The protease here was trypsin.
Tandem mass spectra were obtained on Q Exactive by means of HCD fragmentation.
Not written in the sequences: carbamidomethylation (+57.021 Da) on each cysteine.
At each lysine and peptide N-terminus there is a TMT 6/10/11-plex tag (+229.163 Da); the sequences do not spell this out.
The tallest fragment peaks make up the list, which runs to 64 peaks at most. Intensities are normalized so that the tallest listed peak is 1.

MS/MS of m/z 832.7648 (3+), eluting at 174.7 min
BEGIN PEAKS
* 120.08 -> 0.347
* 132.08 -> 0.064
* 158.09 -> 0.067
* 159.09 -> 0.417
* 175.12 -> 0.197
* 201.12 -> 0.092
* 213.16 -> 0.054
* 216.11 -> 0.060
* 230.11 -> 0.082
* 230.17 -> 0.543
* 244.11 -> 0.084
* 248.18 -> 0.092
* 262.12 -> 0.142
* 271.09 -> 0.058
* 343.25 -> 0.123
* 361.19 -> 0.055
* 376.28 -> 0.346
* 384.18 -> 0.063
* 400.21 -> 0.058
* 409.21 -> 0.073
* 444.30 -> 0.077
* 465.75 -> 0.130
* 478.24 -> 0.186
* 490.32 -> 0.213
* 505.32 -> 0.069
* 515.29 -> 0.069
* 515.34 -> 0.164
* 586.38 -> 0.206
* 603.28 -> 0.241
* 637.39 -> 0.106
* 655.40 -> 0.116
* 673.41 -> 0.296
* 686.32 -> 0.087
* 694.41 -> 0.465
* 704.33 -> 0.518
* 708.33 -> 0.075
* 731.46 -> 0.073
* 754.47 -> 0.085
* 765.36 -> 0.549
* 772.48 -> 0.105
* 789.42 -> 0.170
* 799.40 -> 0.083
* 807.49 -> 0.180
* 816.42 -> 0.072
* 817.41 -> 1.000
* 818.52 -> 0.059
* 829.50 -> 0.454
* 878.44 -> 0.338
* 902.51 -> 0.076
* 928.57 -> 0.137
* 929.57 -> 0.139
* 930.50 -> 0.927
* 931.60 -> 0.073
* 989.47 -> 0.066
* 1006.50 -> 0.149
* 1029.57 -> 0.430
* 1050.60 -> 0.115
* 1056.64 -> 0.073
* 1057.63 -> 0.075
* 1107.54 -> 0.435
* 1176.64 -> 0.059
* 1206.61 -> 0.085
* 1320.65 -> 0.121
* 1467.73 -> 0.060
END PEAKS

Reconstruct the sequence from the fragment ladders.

The precursor at m/z 832.7648 with charge 3+ has a neutral mass of 2495.273 Da.

In the y series, reading runs from the C-terminus and begins at water plus a proton (19.018):
y1 175.12: +156.10 = R
y? 478.24: +303.12 = possibly M(+15.99) + R
y? 708.33: +230.09 = possibly E + T, or M + V
y? 765.36: +57.03 = G
y? 878.44: +113.08 = L/I
y? 1006.50: +128.06 = Q
y? 1107.54: +101.04 = T
y? 1206.61: +99.07 = V
y? 1320.65: +114.04 = N
y? 1467.73: +147.08 = F
From the last y ion up to MH+: 1028.55 = residues not identified by this step

Reading the b ions from the N-terminus, with a proton (1.007) as the start:
b? 603.28: +602.27 = residues not identified by this step
b? 704.33: +101.05 = T
b? 817.41: +113.08 = L/I
b? 930.50: +113.09 = L/I
b? 1029.57: +99.07 = V
b? 1176.64: +147.07 = F

Reading, N- to C-terminus: [602.27]TLLVFNVTQLG[230.09][303.12]R (unresolved stretches are given as masses). L is written for L/I.

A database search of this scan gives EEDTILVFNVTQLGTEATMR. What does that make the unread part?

- [TMT6plex]-EED: calculated 602.275, observed 602.27
- TE: calculated 230.090, observed 230.09
- ATM: calculated 303.125, observed 303.12
Whole peptide: calculated 2495.278 Da, measured 2495.273.

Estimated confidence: very strong
Identified fragments: 120.08 -> immonium F, 158.09 -> y(1)-NH3, 175.12 -> y(1), 201.12 -> internal-VT, 213.16 -> internal-LV, 230.11 -> internal-TQ, 230.17 -> whole tag, 262.12 -> internal-FN, 361.19 -> internal-VFN, 478.24 -> y(4), 603.28 -> b(3), 686.32 -> b(4)-H2O, 704.33 -> b(4), 708.33 -> y(6), 765.36 -> y(7), 789.42 -> a(5), 799.40 -> b(5)-H2O, 817.41 -> b(5), 878.44 -> y(8), 902.51 -> a(6), 930.50 -> b(6), 989.47 -> y(9)-NH3, 1006.50 -> y(9), 1029.57 -> b(7), 1107.54 -> y(10), 1176.64 -> b(8), 1206.61 -> y(11), 1320.65 -> y(12), 1467.73 -> y(13)